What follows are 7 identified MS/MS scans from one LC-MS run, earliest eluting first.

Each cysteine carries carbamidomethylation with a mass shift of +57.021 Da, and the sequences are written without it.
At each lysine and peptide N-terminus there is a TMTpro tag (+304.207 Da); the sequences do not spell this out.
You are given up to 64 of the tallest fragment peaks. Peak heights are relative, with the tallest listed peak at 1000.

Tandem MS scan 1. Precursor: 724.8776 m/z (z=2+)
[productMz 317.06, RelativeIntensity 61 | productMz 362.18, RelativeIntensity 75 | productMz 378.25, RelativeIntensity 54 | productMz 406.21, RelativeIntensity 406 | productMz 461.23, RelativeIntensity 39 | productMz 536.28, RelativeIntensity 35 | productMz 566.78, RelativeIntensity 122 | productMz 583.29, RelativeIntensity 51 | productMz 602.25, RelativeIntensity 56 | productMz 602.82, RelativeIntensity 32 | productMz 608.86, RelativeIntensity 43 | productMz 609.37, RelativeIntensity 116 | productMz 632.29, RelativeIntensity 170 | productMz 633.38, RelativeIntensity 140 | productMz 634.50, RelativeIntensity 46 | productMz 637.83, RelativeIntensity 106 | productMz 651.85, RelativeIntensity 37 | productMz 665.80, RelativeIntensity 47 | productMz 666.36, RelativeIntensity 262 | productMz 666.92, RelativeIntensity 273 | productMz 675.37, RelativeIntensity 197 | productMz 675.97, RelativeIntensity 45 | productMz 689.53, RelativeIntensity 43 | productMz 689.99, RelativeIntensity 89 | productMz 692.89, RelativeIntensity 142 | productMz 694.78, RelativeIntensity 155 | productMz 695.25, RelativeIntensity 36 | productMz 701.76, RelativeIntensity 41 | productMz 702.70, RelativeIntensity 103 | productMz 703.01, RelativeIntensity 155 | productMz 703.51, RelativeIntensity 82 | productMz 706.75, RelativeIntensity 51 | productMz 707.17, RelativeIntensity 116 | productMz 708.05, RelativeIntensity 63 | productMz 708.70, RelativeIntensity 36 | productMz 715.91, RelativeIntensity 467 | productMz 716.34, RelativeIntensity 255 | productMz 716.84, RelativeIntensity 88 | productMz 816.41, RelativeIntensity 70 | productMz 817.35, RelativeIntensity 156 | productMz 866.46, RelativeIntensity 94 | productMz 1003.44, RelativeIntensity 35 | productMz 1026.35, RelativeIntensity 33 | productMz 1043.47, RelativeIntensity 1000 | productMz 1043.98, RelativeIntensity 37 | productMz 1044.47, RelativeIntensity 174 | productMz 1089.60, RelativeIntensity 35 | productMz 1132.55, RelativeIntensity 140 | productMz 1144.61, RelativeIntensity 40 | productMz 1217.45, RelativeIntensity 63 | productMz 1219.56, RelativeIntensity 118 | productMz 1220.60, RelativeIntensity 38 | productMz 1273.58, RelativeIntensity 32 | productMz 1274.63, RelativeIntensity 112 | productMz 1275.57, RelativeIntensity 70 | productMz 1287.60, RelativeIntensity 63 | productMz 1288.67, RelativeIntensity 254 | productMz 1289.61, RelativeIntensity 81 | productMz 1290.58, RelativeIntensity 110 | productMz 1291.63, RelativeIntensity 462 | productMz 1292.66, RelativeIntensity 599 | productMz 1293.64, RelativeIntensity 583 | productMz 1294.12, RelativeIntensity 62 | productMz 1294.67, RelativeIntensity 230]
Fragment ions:
- 317.06: y3
- 378.25: a1
- 406.21: b1
- 566.78: b7 2+
- 583.29: y5
- 632.29: b3
- 637.83: b9 2+
- 675.37: a4
- 715.91: precursor-H2O 2+
- 817.35: y7
- 866.46: b5
- 1003.44: b6
- 1026.35: y9-NH3
- 1043.47: y9
- 1132.55: b7
- 1274.63: b9
- 1275.57: b9 isotope
Sequence: TPEAYHEAAR (prob. 99%)
Modified residues: only the fixed ones
Elemental formula: C57[13C]7H98N16[15N]2O20
Share of listed intensity explained: 36%
Organism: Streptomyces formicae
Measured neutral mass: 1447.741 Da

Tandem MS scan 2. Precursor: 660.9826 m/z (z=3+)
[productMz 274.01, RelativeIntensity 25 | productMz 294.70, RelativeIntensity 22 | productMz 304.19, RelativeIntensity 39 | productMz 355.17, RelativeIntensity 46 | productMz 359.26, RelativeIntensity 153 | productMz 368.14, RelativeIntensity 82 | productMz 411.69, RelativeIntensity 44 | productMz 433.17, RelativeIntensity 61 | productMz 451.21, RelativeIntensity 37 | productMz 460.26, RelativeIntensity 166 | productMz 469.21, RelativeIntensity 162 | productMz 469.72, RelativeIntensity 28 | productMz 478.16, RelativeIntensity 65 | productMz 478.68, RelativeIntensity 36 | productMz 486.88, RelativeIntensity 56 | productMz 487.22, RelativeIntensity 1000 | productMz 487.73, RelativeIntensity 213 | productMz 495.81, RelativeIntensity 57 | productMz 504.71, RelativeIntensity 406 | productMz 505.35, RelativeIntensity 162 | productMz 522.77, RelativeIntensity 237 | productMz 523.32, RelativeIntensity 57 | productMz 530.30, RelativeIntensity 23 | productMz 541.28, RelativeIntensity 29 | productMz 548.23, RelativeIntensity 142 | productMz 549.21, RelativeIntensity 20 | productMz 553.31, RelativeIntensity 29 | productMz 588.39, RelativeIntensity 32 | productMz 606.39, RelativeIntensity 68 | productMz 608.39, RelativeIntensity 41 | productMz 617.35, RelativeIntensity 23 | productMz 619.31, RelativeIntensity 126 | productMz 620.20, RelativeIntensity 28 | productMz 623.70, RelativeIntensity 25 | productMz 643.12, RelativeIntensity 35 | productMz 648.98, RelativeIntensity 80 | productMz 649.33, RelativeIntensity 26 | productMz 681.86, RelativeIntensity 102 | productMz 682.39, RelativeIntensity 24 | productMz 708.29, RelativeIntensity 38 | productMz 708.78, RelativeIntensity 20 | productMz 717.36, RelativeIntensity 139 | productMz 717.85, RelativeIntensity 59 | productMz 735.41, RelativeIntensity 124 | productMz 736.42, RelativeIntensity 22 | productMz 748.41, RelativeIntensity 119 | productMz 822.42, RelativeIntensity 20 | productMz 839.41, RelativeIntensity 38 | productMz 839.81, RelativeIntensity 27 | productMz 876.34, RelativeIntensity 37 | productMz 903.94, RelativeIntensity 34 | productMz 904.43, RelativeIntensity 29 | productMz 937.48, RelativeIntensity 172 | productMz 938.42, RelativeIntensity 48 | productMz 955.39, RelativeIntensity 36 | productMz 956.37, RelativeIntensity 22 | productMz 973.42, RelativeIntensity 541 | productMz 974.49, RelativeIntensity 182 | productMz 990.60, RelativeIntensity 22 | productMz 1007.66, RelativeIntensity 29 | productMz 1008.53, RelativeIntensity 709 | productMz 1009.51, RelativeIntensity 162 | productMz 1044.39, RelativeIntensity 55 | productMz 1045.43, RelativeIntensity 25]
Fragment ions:
- 304.19: y2
- 433.17: y3
- 469.21: b6 2+
- 487.22: y8 2+
- 504.71: b7 2+
- 505.35: b2
- 522.77: y9 2+
- 530.30: y4-H2O
- 548.23: y4
- 549.21: y4 isotope
- 553.31: b8 2+
- 588.39: b3-H2O
- 606.39: b3
- 617.35: b9 2+
- 619.31: y5
- 620.20: y5 isotope
- 681.86: b10 2+
- 717.36: b11 2+ or b4-H2O
- 735.41: b4
- 736.42: b4 isotope
- 748.41: y6
- 822.42: b5
- 839.41: b13 2+
- 876.34: y7
- 903.94: b14 2+
- 937.48: b6
- 938.42: b6 isotope
- 955.39: y8-H2O
- 973.42: y8
- 974.49: y8 isotope
- 1008.53: b7
- 1009.51: b7 isotope
- 1044.39: y9
- 1045.43: y9 isotope
Sequence: SITESDAPQEADEER (prob. 99%)
Modified residues: only the fixed ones
Elemental formula: C74[13C]7H130N20[15N]2O35
Share of listed intensity explained: 76%
Organism: Streptomyces formicae
Measured neutral mass: 1979.926 Da

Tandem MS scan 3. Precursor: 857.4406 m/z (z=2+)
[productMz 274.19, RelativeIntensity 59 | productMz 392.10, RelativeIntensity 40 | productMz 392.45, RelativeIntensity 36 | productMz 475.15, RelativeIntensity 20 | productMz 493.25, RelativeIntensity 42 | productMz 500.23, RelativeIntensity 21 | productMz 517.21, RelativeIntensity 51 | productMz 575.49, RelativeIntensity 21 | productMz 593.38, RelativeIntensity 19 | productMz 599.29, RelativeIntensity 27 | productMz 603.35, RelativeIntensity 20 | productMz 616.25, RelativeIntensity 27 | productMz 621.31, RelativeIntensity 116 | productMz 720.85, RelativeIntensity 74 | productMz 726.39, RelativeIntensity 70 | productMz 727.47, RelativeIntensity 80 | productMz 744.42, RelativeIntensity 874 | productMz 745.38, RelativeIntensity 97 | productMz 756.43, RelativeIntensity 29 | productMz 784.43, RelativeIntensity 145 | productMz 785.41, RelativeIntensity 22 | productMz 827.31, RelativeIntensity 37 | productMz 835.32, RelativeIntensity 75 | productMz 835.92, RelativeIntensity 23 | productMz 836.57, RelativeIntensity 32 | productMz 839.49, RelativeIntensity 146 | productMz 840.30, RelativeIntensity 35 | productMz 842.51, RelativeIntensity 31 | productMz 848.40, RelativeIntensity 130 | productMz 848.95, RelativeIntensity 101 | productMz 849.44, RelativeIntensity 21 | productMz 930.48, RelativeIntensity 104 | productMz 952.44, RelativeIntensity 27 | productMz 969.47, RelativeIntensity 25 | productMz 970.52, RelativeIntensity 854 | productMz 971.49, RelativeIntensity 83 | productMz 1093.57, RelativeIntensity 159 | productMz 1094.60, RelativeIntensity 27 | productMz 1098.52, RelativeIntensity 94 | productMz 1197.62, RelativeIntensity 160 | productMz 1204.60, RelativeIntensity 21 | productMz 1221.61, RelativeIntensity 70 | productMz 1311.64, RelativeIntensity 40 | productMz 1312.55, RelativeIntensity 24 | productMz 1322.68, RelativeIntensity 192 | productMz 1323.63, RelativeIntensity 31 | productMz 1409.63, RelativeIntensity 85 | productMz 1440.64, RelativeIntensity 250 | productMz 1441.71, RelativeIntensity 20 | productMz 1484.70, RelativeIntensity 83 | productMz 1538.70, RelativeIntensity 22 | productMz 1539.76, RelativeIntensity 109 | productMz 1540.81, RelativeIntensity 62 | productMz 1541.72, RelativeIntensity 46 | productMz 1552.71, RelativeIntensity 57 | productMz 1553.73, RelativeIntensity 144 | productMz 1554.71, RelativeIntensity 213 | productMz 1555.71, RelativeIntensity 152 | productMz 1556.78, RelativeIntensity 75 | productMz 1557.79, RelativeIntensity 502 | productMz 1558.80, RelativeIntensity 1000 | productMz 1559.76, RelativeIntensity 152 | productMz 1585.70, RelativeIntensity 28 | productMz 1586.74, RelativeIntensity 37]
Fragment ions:
- 274.19: y2
- 475.15: b2-H2O
- 493.25: b2
- 500.23: y4-NH3
- 517.21: y4
- 593.38: a3
- 599.29: y5-NH3
- 603.35: b3-H2O
- 616.25: y5
- 621.31: b3
- 726.39: y6-H2O
- 727.47: y6-NH3
- 744.42: y6
- 745.38: y6 isotope
- 756.43: a4
- 784.43: b4
- 785.41: b4 isotope
- 842.51: y7-NH3
- 848.40: precursor-H2O 2+
- 930.48: y8
- 952.44: b6-H2O
- 970.52: b6
- 971.49: b6 isotope
- 1093.57: y9
- 1094.60: y9 isotope
- 1098.52: b7
- 1197.62: b8
- 1204.60: y10-NH3
- 1221.61: y10
- 1311.64: b9
- 1312.55: b9 isotope
- 1322.68: y11
- 1323.63: y11 isotope
- 1440.64: b10
- 1441.71: b10 isotope
- 1539.76: b11
- 1540.81: b11 isotope
Sequence: STQYADQVNEVR (prob. 99%)
Modified residues: only the fixed ones
Elemental formula: C66[13C]7H117N19[15N]2O26
Share of listed intensity explained: 56%
Organism: Streptomyces formicae
Measured neutral mass: 1712.867 Da

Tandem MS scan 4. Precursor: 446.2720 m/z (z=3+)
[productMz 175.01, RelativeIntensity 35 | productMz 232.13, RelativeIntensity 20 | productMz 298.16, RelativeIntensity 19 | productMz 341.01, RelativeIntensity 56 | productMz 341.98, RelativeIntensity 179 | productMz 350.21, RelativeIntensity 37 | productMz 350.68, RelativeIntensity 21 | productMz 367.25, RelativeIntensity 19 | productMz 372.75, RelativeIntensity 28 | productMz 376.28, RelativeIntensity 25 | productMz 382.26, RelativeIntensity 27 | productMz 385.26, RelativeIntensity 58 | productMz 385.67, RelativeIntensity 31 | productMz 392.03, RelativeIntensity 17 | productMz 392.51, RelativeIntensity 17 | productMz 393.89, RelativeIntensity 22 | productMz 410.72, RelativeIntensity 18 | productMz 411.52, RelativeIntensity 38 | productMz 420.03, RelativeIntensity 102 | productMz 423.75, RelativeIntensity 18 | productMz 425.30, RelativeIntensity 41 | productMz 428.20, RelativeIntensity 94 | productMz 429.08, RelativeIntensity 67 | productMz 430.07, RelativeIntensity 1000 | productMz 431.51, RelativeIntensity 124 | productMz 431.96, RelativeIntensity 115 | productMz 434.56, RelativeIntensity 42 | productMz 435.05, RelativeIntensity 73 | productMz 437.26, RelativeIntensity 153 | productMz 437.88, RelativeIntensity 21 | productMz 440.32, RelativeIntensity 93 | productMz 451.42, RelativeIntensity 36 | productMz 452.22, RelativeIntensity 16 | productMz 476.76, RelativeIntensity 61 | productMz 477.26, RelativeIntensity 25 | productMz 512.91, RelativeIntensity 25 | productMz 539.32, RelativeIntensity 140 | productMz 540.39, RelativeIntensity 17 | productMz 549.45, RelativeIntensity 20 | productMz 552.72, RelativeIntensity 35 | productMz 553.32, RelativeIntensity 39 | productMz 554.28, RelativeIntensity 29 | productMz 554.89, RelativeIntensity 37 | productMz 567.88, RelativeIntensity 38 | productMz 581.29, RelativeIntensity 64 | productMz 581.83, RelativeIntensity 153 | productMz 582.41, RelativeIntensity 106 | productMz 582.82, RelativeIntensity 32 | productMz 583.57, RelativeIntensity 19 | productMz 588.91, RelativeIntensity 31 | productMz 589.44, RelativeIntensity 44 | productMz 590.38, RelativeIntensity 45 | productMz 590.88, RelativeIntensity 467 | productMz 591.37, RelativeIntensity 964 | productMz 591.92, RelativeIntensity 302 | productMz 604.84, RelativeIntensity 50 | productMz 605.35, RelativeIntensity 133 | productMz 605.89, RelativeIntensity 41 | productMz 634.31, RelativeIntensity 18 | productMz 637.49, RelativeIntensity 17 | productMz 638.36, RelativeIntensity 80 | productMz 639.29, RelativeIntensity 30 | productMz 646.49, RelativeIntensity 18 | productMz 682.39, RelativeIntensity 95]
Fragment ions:
- 175.01: y1
- 376.28: b1
- 385.26: y3
- 440.32: precursor-H2O 3+
- 539.32: b2
- 540.39: b2 isotope
- 581.83: b8 2+
- 638.36: b3
- 639.29: b3 isotope
- 682.39: y6-NH3
Sequence: AYVTGRPLR (prob. 90%)
Modified residues: only the fixed ones
Elemental formula: C54[13C]7H102N16[15N]2O15
Share of listed intensity explained: 12%
Organism: Streptomyces formicae
Measured neutral mass: 1335.794 Da

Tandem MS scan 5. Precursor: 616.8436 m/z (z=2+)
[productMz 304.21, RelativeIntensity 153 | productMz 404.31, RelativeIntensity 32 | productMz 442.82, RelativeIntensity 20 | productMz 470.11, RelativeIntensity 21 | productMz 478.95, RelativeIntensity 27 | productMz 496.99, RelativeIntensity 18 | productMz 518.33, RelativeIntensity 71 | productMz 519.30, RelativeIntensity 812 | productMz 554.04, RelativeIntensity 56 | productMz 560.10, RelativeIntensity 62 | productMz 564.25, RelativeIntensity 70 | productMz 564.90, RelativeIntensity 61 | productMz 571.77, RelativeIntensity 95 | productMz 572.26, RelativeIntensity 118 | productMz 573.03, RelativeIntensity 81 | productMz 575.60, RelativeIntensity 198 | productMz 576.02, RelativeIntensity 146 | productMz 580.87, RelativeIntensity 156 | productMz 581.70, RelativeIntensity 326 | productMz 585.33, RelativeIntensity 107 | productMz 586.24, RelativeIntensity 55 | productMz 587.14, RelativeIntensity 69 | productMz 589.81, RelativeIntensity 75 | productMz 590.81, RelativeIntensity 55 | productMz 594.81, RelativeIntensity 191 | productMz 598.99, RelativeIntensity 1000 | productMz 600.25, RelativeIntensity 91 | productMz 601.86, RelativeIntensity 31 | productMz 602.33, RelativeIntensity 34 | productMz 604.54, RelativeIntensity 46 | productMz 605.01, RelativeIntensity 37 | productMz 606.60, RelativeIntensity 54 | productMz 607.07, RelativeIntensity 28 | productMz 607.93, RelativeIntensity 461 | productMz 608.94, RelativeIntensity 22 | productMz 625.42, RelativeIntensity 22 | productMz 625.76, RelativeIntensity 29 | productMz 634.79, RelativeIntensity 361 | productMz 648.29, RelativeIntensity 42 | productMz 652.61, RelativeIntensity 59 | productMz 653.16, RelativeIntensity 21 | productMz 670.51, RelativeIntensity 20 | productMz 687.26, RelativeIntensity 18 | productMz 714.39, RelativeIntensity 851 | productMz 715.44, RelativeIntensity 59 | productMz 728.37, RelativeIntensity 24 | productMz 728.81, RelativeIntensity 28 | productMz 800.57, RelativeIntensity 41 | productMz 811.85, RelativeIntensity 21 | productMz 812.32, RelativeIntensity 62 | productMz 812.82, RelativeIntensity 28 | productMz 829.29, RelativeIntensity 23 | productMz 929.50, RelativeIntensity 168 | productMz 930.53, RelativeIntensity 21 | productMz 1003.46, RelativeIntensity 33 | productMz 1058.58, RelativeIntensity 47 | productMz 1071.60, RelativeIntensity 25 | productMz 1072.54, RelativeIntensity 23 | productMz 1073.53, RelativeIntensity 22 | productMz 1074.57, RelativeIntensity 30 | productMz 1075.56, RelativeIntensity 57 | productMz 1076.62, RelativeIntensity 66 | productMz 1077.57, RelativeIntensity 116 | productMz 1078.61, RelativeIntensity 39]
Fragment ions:
- 304.21: y2
- 404.31: b1
- 519.30: b2
- 600.25: y5-NH3
- 607.93: precursor-H2O 2+
- 687.26: b4
- 714.39: y6
- 715.44: y6 isotope
- 800.57: b5
- 812.32: y7-NH3
- 829.29: y7
- 929.50: b6
- 930.53: b6 isotope
- 1058.58: b7
Sequence: VDPAIEER (prob. 99%)
Modified residues: only the fixed ones
Elemental formula: C47[13C]7H90N12[15N]2O18
Share of listed intensity explained: 39%
Organism: Streptomyces formicae
Measured neutral mass: 1231.673 Da

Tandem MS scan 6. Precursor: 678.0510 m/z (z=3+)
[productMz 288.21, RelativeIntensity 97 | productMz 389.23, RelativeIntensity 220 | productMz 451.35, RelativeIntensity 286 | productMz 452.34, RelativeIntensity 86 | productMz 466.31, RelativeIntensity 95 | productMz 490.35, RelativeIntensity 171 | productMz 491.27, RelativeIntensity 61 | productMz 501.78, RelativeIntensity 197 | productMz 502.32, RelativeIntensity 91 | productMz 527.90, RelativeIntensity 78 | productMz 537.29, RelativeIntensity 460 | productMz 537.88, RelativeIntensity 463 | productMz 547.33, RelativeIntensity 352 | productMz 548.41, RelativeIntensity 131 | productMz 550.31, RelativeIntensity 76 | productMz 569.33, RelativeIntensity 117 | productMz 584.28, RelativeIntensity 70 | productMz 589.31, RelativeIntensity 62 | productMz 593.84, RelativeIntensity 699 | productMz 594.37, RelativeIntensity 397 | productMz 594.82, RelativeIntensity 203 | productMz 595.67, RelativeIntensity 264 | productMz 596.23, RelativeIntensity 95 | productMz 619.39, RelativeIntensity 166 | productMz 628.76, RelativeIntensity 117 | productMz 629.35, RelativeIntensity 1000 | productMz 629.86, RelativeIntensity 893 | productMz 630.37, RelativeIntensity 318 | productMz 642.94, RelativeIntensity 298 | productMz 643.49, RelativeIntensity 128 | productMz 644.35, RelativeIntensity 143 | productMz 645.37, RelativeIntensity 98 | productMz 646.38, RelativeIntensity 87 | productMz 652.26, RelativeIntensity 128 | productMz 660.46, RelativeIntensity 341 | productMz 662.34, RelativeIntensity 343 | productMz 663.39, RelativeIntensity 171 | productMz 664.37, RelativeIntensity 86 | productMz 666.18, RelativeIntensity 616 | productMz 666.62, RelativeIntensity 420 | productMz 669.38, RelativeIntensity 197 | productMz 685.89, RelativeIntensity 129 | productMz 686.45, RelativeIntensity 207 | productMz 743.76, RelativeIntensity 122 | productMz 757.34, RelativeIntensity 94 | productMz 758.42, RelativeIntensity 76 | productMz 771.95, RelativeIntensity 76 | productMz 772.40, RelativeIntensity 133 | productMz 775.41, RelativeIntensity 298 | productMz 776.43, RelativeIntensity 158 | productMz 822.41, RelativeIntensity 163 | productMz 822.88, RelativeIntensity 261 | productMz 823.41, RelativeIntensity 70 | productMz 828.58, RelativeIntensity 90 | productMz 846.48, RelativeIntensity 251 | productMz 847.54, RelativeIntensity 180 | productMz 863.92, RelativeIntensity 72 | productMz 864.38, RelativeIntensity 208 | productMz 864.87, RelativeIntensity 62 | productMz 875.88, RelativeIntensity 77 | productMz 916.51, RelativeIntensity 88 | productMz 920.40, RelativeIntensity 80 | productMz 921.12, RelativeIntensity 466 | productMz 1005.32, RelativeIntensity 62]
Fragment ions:
- 288.21: y2
- 389.23: y3
- 490.35: y4
- 491.27: y4 isotope
- 537.29: b9 2+
- 547.33: y5
- 548.41: y5 isotope
- 593.84: b10 2+
- 619.39: b3
- 629.35: b11 2+
- 644.35: y6-H2O
- 662.34: y6
- 663.39: y6 isotope
- 685.89: b12 2+
- 743.76: b13 2+
- 772.40: b14 2+
- 775.41: y7
- 776.43: y7 isotope
- 822.41: b15 2+
- 846.48: y8
- 863.92: b16-H2O 2+
Sequence: ISNPSGAAALALDGTTIR (prob. 90%)
Modified residues: only the fixed ones
Elemental formula: C81[13C]7H151N23[15N]2O29
Share of listed intensity explained: 39%
Organism: Streptomyces formicae
Measured neutral mass: 2031.131 Da

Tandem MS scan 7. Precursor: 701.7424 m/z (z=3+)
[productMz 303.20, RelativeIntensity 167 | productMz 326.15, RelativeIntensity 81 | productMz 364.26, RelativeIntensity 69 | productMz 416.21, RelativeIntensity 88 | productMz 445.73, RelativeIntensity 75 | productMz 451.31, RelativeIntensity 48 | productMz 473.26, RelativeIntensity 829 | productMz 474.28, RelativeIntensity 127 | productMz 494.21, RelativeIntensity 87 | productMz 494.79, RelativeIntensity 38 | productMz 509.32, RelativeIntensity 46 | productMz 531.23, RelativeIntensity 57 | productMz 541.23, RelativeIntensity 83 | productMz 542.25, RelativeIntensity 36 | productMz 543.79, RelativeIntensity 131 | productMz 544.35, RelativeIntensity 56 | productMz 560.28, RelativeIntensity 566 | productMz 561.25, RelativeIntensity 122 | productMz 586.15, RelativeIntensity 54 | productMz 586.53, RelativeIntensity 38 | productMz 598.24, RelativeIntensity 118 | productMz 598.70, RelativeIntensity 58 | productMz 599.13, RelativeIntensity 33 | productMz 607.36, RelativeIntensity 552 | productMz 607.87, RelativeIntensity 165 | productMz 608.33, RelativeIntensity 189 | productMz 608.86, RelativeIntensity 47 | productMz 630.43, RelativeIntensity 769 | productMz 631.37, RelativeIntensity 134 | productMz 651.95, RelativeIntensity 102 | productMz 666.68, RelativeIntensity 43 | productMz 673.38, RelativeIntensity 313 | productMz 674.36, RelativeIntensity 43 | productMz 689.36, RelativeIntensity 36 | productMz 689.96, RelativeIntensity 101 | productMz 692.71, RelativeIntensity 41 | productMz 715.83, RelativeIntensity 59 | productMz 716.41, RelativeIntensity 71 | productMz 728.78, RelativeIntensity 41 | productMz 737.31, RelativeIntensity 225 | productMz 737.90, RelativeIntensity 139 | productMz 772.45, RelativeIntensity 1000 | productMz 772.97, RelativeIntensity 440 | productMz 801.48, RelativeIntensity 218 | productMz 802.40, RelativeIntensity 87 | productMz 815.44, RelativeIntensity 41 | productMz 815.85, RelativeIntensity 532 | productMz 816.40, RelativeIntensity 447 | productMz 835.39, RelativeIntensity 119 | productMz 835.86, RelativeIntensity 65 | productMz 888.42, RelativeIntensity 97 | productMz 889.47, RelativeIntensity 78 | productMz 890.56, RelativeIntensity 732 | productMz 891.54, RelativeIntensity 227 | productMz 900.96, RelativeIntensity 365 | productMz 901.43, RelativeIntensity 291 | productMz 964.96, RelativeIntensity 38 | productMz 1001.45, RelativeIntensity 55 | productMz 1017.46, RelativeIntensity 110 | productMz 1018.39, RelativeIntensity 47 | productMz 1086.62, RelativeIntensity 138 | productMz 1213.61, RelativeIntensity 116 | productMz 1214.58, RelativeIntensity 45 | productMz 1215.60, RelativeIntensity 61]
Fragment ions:
- 303.20: y2
- 416.21: y3
- 473.26: y4
- 474.28: y4 isotope
- 509.32: y9 2+
- 531.23: b2
- 543.79: b7 2+
- 560.28: y5
- 561.25: y5 isotope
- 607.36: y11 2+
- 630.43: b3
- 631.37: b3 isotope
- 651.95: b9 2+
- 673.38: y6
- 674.36: y6 isotope
- 689.36: y12 2+
- 715.83: b10 2+
- 737.31: y13 2+
- 772.45: b11 2+
- 801.48: y7
- 802.40: y7 isotope
- 815.85: b12 2+
- 835.39: b13-H2O 2+ or y15-NH3 2+
- 888.42: y8
- 890.56: b5
- 891.54: b5 isotope
- 900.96: b14 2+
- 964.96: b15 2+
- 1017.46: y9
- 1018.39: y9 isotope
- 1086.62: b7
- 1213.61: y11
- 1214.58: y11 isotope
- 1215.60: b8
Sequence: ILVPYPVESQLSGIQR (prob. 99%)
Modified residues: only the fixed ones
Elemental formula: C90[13C]7H160N22[15N]2O27
Share of listed intensity explained: 73%
Organism: Streptomyces formicae
Measured neutral mass: 2102.205 Da

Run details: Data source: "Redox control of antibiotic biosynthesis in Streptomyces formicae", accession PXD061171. The sample comes from Streptomyces formicae. Recorded for this sample: material: whole-cell biomass; medium: SFM agar; time: 5 days growth. Proteins were subjected to digestion with trypsin. Spectra from Orbitrap Eclipse, fragmentation method CID. Low-resolution MS/MS; allow 0.5 m/z on fragment masses.